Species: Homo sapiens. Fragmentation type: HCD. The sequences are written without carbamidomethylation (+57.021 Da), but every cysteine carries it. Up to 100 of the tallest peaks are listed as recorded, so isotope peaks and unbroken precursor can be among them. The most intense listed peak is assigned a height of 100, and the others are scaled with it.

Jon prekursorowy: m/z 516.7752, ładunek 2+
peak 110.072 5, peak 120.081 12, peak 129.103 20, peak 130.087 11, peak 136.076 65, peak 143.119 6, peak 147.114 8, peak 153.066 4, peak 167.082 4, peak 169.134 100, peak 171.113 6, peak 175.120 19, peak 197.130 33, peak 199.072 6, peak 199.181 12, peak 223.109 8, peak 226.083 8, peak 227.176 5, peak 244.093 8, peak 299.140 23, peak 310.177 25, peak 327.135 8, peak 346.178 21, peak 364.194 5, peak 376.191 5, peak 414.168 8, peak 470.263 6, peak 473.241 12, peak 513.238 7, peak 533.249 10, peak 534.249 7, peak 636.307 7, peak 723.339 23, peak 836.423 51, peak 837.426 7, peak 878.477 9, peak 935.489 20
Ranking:
1) PVLSYYYK (0.99)
Modifications: none
Chemical formula: C52H73N9O13
Calculated monoisotopic mass: 1031.5328 Da
Bond coverage: 7 of 7
Protein: Phosphatidylinositol-3-phosphate phosphatase MTMR7 (MTMR7, Q9Y216)
Position in protein: 189-196
Protein's organism: Homo sapiens
Order taken from the database: none
Explained peaks: 129.103 [y(1)-H2O] | 130.087 [y(1)-NH3] | 136.076 [imm. Y] | 147.114 [y(1)] | 169.134 [a(2)] | 197.130 [b(2)] | 299.140 [int YY-CO] | 310.177 [y(2)] | 327.135 [int YY] | 414.168 [int SYY] | 473.241 [y(3)] | 636.307 [y(4)] | 723.339 [y(5)] | 836.423 [y(6)] | 837.426 [y(6) 13C] | 935.489 [y(7)]